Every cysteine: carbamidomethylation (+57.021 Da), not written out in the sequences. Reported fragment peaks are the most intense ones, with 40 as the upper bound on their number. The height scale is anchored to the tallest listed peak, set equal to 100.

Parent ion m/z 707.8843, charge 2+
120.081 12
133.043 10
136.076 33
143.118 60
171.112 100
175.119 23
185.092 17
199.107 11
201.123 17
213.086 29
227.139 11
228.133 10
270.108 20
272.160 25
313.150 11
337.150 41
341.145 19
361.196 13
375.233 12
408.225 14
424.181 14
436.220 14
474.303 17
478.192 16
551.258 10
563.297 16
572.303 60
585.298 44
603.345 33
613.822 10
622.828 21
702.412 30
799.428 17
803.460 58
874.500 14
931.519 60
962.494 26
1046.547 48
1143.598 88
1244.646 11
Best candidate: AVTPDGATVEVTVR [99%]
Error: +5.4 ppm | Matched intensity: 73% | Cleavages seen: 11 of 13 | Protein match: Protocadherin-16 (DCHS1, Q96JQ0) | Position in protein: 119-132 | Species: Homo sapiens | Neutral mass: 1413.754 Da
Labelled peaks: a2 (143.12), b2 (171.11), y1 (175.12), PD-CO internal (185.09), TP internal (199.11), VT internal (201.12), PD internal (213.09), PDG internal (270.11), b3 (272.16), PDGA internal (341.15), y3 (375.23), y4 (474.30), y11-H2O^2 (563.30), y11^2 (572.30), y5 (603.35), y12-H2O^2 (613.82), y12^2 (622.83), y6 (702.41), y7 (803.46), y8 (874.50), y9 (931.52), y10 (1046.55), y11 (1143.60), y12 (1244.65)

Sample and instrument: The sample material stems from Homo sapiens. Sample details: material: urine; clinical group: healthy; extract: protein fraction (ultrafiltration retentate, digested); fraction: fraction 3-5; method: LC-MS/MS, Q Exactive. The experiment used HCD for fragmentation.